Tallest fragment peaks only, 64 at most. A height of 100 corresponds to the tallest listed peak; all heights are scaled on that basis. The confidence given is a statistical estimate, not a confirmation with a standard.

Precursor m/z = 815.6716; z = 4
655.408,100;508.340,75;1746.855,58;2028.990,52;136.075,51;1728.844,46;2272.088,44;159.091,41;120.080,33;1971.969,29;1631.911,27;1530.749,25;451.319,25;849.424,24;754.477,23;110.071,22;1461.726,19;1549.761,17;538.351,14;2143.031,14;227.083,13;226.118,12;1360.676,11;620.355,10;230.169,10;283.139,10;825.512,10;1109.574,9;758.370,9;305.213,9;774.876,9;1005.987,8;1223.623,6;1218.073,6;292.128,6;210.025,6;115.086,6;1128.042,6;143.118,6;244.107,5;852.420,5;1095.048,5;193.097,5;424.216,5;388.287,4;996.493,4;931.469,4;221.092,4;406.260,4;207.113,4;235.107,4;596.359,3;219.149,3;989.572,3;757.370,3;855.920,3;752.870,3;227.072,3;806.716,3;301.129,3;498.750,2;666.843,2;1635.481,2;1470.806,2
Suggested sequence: (tmtpro)-TVDNDFLNHTSPTPQGWGYAVFGK(tmtpro)
How sure: 0.99
Mods: a TMTpro tag on the N-terminus and a TMTpro tag on K24
Molecular formula: C137[13C]14H221N33[15N]4O43
Calculated monoisotopic mass: 3258.6595 Da
Precursor error: -0.7 ppm
Intensity explained: 83%
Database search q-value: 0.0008
Neutral mass: 3258.657 Da
Order not shown by the fragments: V2-D3, N4-D5, P12-T13, P14-Q15, W17-G18
Annotated peaks:
* 451.32 = y1
* 508.34 = y2
* 655.41 = y3
* 754.48 = y4
* 825.51 = y5
* 406.26 = b1
* 620.36 = b3
* 849.42 = b5
* 996.49 = b6
* 1109.57 = b7
* 1223.62 = b8
* 1360.68 = b9
* 1461.73 = b10
* 774.88 = b11^2
* 1746.86 = b13
* 1971.97 = b15
* 2028.99 = b16
* 2272.09 = b18
* 1218.07 = b19^2
* 1530.75 = b11-18
* 1728.84 = b13-18
* 1005.99 = b16-18^2
* 1128.04 = b18-17^2
* 193.10 = GY-28 internal
* 207.11 = YA-28 internal
* 221.09 = GY internal
* 226.12 = PQ internal
* 235.11 = YA internal
* 244.11 = GW internal
* 283.14 = PQG internal
* 292.13 = GYA internal
* 301.13 = GWG internal
* 424.22 = PTPQ internal
* 110.07 = H immonium
* 120.08 = F immonium
* 136.08 = Y immonium
* 159.09 = W immonium
* 305.21 = whole tag

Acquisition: The proteins underwent trypsin digestion. For these measurements the instrument was Orbitrap Exploris 480. Note that fragments of known charge are reported as if singly charged.